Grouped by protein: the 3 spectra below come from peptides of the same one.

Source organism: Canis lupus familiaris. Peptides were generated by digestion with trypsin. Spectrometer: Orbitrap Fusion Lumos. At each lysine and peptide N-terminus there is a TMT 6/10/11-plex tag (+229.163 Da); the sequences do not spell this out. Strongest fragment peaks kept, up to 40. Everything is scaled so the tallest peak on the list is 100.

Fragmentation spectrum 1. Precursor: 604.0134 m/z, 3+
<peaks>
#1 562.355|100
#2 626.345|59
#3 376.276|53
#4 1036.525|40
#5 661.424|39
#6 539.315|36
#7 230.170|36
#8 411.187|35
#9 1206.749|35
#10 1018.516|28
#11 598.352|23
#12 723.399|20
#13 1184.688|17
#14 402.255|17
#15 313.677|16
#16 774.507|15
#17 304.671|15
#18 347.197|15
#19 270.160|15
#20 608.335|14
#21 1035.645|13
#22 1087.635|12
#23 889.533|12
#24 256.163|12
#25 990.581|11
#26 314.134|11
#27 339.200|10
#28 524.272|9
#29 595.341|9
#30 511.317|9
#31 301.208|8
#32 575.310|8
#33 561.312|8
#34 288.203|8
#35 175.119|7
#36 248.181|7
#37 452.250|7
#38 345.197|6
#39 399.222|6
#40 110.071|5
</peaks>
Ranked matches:
* ATHSPPTDLVWK, probability 0.99
Ions assigned:
110.071	Imm-H
230.170	cleaved tag
270.160	b3++
301.208	b1+
304.671	b4-H2O++
313.677	b4++
314.134	int. PTD
376.276	y1+
402.255	b2+
411.187	int. PPTD
452.250	b7-H2O++
511.317	a3+
524.272	int. PPTDL
539.315	b3+
562.355	y2+
575.310	b9++
598.352	a4+
608.335	b4-H2O+
626.345	b4+
661.424	y3+
723.399	b5+
774.507	y4+
889.533	y5+
990.581	y6+
1018.516	b8-H2O+
1036.525	b8+
1087.635	y7+
1184.688	y8+

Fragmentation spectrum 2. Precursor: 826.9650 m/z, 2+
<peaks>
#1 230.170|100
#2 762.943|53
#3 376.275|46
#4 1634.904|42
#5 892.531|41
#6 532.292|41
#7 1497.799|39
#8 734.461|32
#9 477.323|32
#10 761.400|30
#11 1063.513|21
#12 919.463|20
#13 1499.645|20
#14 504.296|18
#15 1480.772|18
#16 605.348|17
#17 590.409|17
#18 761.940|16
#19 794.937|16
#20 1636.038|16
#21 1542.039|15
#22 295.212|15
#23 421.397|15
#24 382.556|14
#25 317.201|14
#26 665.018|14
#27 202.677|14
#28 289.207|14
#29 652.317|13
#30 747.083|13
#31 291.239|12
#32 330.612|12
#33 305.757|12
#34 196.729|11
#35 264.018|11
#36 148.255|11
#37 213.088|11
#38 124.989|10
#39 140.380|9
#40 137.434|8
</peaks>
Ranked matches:
* SSQTQGTGSITK, probability 0.99
Ions assigned:
230.170	cleaved tag
289.207	a1+
317.201	b1+
376.275	y1+
477.323	y2+
504.296	a3+
532.292	b3+
590.409	y3+
734.461	y5+
761.400	b5+
892.531	y7+
919.463	b7+
1063.513	b9+

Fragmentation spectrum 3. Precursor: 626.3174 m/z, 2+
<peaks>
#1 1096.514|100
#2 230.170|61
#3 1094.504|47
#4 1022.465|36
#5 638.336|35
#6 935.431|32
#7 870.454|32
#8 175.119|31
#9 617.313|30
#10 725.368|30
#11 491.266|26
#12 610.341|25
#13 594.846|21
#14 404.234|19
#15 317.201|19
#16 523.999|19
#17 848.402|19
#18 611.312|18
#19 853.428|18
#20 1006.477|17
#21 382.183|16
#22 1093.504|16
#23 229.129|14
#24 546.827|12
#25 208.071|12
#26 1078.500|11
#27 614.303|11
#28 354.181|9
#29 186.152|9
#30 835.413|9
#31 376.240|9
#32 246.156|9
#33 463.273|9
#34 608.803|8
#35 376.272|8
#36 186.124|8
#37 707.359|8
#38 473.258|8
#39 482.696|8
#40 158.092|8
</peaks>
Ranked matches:
* SSSFSQH[+15.9949]AR, probability 0.90
Ions assigned:
158.092	y1-NH3+
175.119	y1+
229.129	y2-NH3+
230.170	cleaved tag
246.156	y2+
317.201	b1+
376.240	a2+
382.183	y3-NH3+
404.234	b2+
463.273	a3+
473.258	b3-H2O+
491.266	b3+
610.341	a4+
614.303	y5+
617.313	parent-H2O++
638.336	b4+
707.359	b5-H2O+
725.368	b5+
835.413	b6-H2O+
848.402	y7+
853.428	b6+
935.431	y8+
1006.477	b7+

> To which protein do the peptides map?
Prelamin-A/C (LMNA, A0A8C0TCD0).

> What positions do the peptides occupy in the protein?
SSQTQGTGSITK (406-417), SSSFSQHAR (428-436), ATHSPPTDLVWK (505-516).

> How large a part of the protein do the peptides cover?
Together they cover 33 out of 665 residues (5%).